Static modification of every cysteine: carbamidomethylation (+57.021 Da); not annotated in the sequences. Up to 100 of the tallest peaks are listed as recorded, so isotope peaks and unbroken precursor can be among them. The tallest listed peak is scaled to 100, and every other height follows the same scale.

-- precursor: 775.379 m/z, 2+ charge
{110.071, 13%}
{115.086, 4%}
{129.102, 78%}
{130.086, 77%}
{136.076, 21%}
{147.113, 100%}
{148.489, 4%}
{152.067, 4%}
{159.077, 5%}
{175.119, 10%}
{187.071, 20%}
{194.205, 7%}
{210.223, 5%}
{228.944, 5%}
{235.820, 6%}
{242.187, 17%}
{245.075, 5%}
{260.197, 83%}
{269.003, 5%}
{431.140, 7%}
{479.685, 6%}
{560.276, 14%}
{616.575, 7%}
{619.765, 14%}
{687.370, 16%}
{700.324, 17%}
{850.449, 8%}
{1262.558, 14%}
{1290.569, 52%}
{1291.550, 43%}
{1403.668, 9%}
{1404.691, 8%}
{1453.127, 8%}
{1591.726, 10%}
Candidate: ADDELRYPSGGELK
P(correct): 0.90
PTMs: none | Monoisotopic mass: 1548.7420 Da | Backbone bonds with an ion: 6 of 13 | Protein: Allophycocyanin alpha-B chain (syc1273_d, P11390) | Residues: 11-24 | Organism: Synechococcus sp. | Measured neutral mass: 1548.743 Da | Residues whose order the peaks leave open: A1-D2, D3-E4, L5-R6, P8-E12
Fragment ions: 129.102 = y1-H2O, 130.086 = y1-NH3, 136.076 = imm(Y), 147.113 = y1, 159.077 = a2, 187.071 = b2, 242.187 = y2-H2O, 245.075 = internal DE, 260.197 = y2, 431.140 = b4, 687.370 = y7, 700.324 = b6, 1262.558 = a12, 1290.569 = b12

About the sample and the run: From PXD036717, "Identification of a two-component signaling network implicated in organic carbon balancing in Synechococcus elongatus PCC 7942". The sample is from Synechococcus elongatus PCC 7942 = FACHB-805. Recorded for this sample: strain: PCC 7942; material: cells; genotype: sucrose export strain (CscB-SPS); extract: streptavidin-enriched biotinylated proteins; comparison: ManS-APEX2 bait versus parent strain without fusion. Peptides were produced with trypsin as the protease. Spectrometer: Q Exactive. Fragment m/z values are singly charged equivalents where a charge could be assigned, and as recorded otherwise.